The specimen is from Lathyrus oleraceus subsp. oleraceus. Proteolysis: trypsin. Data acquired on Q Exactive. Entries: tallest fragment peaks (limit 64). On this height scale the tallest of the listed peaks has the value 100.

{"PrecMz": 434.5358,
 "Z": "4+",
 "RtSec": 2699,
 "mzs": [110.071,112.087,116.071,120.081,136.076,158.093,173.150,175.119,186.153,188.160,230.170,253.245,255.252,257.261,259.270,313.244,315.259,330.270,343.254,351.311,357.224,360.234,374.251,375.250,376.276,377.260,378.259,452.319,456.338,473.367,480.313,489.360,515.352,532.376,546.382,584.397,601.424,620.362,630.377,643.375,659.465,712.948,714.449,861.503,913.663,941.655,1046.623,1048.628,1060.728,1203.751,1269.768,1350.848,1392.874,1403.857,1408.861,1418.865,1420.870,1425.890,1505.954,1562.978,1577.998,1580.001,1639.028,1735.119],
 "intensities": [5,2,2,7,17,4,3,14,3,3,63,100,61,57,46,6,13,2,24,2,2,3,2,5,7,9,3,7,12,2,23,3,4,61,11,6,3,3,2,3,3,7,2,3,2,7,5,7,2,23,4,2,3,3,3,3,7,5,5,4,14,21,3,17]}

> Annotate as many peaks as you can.
175.119 = y1 +R, 532.376 = y2 +K[TMT6plex], 1392.874 = y7, 343.254 = b1 +[TMT6plex]-L, 456.338 = b2 +L, 584.397 = b3 +Q, 941.655 = b4 +K[TMT6plex], 1203.751 = b6 +FD, 158.093 = y1-NH3, 515.352 = y2-NH3, 630.377 = y3-NH3, 315.259 = a1, 913.663 = a4, 1735.119 = prec, 620.362 = int(K[TMT6plex]FD), 112.087 = immonium R-NH3, 120.081 = immonium F, 230.170 = tag ion

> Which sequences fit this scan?
  [TMT6plex]-LLQK[TMT6plex]FDK[TMT6plex]R	very high, 99%

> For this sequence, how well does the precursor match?
Taking 434.5354 as the calculated m/z, the error equals +0.9 ppm.

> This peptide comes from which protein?
Provicilin (P02854, Pisum sativum), residues 43 to 50 (shared; other genes: 9).

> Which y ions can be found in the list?
y1, y2 and y7.

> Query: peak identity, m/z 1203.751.
The ion b6 accounts for m/z 1203.751: the first 6 residues (LLQKFD), charge 1+.